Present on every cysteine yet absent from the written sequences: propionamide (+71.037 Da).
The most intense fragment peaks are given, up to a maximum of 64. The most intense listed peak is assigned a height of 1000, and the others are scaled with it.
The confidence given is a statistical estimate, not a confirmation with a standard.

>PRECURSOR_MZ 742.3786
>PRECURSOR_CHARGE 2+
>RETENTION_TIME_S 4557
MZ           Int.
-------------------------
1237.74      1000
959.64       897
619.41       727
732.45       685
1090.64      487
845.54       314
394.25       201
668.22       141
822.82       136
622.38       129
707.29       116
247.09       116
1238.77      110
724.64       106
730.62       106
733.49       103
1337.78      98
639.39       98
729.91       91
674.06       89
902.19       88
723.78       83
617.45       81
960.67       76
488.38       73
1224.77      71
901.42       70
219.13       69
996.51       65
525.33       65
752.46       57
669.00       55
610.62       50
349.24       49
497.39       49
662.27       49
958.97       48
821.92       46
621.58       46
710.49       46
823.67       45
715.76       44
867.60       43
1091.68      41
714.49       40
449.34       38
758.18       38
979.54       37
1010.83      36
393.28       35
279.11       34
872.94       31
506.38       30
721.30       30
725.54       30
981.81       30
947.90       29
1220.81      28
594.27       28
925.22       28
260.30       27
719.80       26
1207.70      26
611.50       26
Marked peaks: y2 +IK at 260.30, y4 +DI at 488.38, y5 +E at 617.45, y6 +D at 732.45, y7 +I at 845.54, y8 +N at 959.64, y9 +M at 1090.64, y10 +F at 1237.74, y10++ at 619.41, b2 +FV at 247.09, b3 +F at 394.25, b4 +M at 525.33, b5 +N at 639.39, b6 +I at 752.46, b7 +D at 867.60, b8 +E at 996.51, b10 +DI at 1224.77, b11 +I at 1337.78, y6-H2O at 714.49, b5-NH3 at 622.38, b8-NH3 at 979.54, b10-NH3 at 1207.70, a4 at 497.39, y8 isotope at 960.67, y9 isotope at 1091.68, y10 isotope at 1238.77
Best hit: FVFMNIDEDIIK (very high, 99%)
Modified residues: none | Elemental formula: C69H106N14O20S | Calculated mass: 1482.7429 Da | Precursor error: -0.1 ppm | Explained intensity: 72% | Bonds covered: 9 of 11 | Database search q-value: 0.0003 | Protein: Valine--tRNA ligase (valS, Q180A1) | Location: 587-598 | Neutral mass: 1482.743 Da

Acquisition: The sample was taken from Clostridioides difficile 630. Experimental condition: strain: 630Δerm; material: cells; extract: cytosolic protein fraction; medium: brain heart infusion (BHI) complex medium; time: late exponential phase; internal standard: 15N-labelled cells grown on 15N-CDCM. enzyme=trypsin. Acquisition details: instrument LTQ Orbitrap Velos, fragmentation CID. The fragment scans are low resolution (about ±0.5 m/z).